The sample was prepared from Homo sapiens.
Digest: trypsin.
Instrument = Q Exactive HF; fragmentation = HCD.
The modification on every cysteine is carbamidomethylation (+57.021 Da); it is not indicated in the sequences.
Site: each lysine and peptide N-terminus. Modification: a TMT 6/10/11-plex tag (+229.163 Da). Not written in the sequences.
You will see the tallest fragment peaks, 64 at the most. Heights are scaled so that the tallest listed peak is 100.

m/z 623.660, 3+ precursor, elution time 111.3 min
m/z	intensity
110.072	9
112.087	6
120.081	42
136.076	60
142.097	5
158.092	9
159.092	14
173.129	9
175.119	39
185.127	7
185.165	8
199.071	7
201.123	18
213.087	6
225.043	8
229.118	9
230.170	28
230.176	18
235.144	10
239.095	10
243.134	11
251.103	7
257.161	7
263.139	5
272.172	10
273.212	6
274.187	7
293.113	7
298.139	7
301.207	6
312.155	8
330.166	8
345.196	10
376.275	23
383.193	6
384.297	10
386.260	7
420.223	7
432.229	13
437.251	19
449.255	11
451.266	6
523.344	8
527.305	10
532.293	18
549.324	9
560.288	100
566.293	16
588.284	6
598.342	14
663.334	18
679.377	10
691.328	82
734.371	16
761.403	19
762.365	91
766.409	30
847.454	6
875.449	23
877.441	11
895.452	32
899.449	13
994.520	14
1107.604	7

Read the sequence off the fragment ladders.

The precursor at m/z 623.660, charge 3+, has a neutral mass of 1867.958 Da.

Here is the y series, read from the C-terminus and starting from water plus a proton (19.018):
y1 175.119: +156.101 = R
y2 274.187: +99.068 = V
y3 437.251: +163.064 = Y
y4 566.293: +129.042 = E
y5 679.377: +113.084 = L/I
y6 766.409: +87.032 = S
y7 895.452: +129.043 = E
y8 994.520: +99.068 = V
y9 1107.604: +113.084 = L/I
MH+ minus the last y ion: 761.36 = residues left unassigned

b series, N-terminal residue first, counted from a proton (1.007):
b1 345.196: +344.189 = D with the terminal +229.16
b2 432.229: +87.033 = S
b3 560.288: +128.059 = Q
b4 691.328: +131.040 = M
b5 762.365: +71.037 = A
b6 875.449: +113.084 = L/I

The matched peptide is DSQMALVESLEYVR, calculated mass 1867.955 Da. Note that the steps do not separate L from I.

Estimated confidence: 0.99
Fragment ions: 560.288 = b(3); 762.365 = b(5); 691.328 = b(4); 136.076 = imm(Y); 175.119 = y(1); 895.452 = y(7); 766.409 = y(6); 230.170 = cleaved tag; 875.449 = b(6); 437.251 = y(3); 532.293 = a(3); 201.123 = int. SL; 663.334 = a(4); 566.293 = y(4); 734.371 = a(5); 994.520 = y(8); 432.229 = b(2); 877.441 = y(7)-H2O; 243.134 = int. LE; 235.144 = int. YV-CO; 679.377 = y(5); 345.196 = b(1); 158.092 = y(1)-NH3; 173.129 = int. SL-CO; 229.118 = int. VE; 330.166 = int. ESL; 312.155 = int. ESL-H2O; 420.223 = y(3)-NH3; 1107.604 = y(9); 257.161 = y(2)-NH3; 274.187 = y(2); 293.113 = int. EY; 185.127 = int. AL; 847.454 = a(6); 112.087 = imm(R-NH3); 263.139 = int. YV